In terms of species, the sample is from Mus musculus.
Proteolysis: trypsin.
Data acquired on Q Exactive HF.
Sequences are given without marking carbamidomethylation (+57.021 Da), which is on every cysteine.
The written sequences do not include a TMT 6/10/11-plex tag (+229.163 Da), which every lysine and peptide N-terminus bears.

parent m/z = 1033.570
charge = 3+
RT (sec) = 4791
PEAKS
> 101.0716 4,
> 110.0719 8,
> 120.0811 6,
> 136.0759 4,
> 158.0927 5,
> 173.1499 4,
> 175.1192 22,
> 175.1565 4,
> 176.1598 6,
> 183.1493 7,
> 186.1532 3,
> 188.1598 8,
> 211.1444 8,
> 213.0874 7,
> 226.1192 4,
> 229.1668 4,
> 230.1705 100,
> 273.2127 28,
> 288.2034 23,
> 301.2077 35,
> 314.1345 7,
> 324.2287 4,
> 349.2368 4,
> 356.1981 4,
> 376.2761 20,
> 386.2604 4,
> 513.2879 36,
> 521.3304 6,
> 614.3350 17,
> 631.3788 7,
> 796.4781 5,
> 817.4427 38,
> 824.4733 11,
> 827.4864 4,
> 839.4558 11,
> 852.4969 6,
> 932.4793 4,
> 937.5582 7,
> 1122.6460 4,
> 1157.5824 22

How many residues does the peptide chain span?
Residue count: 24.

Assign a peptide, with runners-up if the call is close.
APDTPLLQGIADYKPQDGETIELR
Est. probability: 99%

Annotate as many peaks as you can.
101.07: imm(Q); 136.08: imm(Y); 158.09: y1-NH3; 175.12: y1; 183.15: internal-PL-CO; 211.14: internal-PL; 213.09: internal-PD; 226.12: internal-PQ; 230.17: tag ion; 273.21: a1; 288.20: y2; 301.21: b1; 314.13: internal-PDT; 324.23: internal-PLL; 513.29: b3; 521.33: internal-YK; 614.34: b4; 631.38: y5; 796.48: a6; 817.44: y7; 824.47: b6; 839.46: y12 2+; 937.56: b7; 1122.65: b9; 1157.58: y10

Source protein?
Transcobalamin-2 (Tcn2, O88968), residues 403 to 426.

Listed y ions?
y1, y2, y5, y7, y10 and y12.

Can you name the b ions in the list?
b1, b3, b4, b6, b7 and b9.